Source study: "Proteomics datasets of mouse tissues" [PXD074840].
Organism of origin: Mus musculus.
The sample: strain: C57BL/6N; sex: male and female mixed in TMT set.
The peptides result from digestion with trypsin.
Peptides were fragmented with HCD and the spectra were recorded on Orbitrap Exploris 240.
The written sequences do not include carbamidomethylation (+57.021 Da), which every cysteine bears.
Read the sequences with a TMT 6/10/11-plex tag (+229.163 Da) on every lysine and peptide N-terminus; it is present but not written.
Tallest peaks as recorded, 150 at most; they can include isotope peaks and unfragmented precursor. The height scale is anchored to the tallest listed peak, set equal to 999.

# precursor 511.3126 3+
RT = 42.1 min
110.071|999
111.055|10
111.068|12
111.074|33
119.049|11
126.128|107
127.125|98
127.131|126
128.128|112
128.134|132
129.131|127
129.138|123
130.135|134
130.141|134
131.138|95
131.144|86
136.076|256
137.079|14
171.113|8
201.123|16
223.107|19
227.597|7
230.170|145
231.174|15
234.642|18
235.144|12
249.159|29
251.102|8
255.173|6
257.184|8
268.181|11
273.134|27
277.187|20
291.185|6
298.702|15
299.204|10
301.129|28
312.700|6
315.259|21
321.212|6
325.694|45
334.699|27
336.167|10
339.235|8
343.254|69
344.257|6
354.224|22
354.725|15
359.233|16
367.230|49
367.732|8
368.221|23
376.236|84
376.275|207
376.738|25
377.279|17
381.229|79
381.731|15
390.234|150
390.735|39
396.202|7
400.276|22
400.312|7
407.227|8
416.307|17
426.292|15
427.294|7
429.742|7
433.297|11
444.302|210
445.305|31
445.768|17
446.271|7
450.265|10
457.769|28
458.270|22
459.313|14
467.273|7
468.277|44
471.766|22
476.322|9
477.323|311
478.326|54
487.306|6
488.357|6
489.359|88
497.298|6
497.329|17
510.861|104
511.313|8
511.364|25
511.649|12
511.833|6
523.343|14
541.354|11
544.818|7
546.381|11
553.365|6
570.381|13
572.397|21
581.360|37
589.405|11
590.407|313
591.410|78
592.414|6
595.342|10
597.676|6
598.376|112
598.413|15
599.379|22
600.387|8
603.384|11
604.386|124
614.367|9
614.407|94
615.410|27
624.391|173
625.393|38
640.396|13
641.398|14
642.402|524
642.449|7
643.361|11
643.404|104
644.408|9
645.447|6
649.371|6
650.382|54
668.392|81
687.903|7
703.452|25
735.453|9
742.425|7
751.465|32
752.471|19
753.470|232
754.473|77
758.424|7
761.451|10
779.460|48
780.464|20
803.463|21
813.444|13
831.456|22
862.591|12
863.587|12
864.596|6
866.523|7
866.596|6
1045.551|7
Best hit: LTPTHYLTK 99%
PTMs: only the fixed ones | Bond coverage: 8 of 8 | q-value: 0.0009 | Residues whose order the peaks leave open: none
What each peak is:
immonium H: 110.071
immonium H M+1: 111.074
tag reporter: 126.128
tag reporter: 127.125
tag reporter: 127.131
tag reporter: 128.128
tag reporter: 128.134
tag reporter: 129.131
tag reporter: 129.138
tag reporter: 130.135
tag reporter: 130.141
tag reporter: 131.138
tag reporter: 131.144
immonium Y: 136.076
immonium Y M+1: 137.079
tag ion: 230.170
tag ion M+1: 231.174
internal HY-CO: 273.134
internal HY: 301.129
a1: 315.259
internal PTH: 336.167
b1: 343.254
b1 M+1: 344.257
y1: 376.275
y1 M+1: 377.279
b5-H2O++: 381.229
b5-H2O++ M+1: 381.731
b5++: 390.234
b5++ M+1: 390.735
a2: 416.307
b2-H2O: 426.292
b2-H2O M+1: 427.294
b2: 444.302
b2 M+1: 445.305
y5++: 445.768
y5++ M+1: 446.271
y2-H2O: 459.313
b6++: 471.766
y2: 477.323
y2 M+1: 478.326
prec+++: 511.313
prec+++ M+1: 511.649
b3-H2O: 523.343
b3: 541.354
y7++: 544.818
y3-H2O: 572.397
y3: 590.407
y3 M+1: 591.410
y3 M+2: 592.414
y8++: 595.342
a4: 614.407
a4 M+1: 615.410
b4-H2O: 624.391
b4-H2O M+1: 625.393
b4: 642.402
b4 M+1: 643.404
b4 M+2: 644.408
y4-H2O: 735.453
a5: 751.465
a5 M+1: 752.471
y4: 753.470
y4 M+1: 754.473
b5-H2O: 761.451
b5: 779.460
b5 M+1: 780.464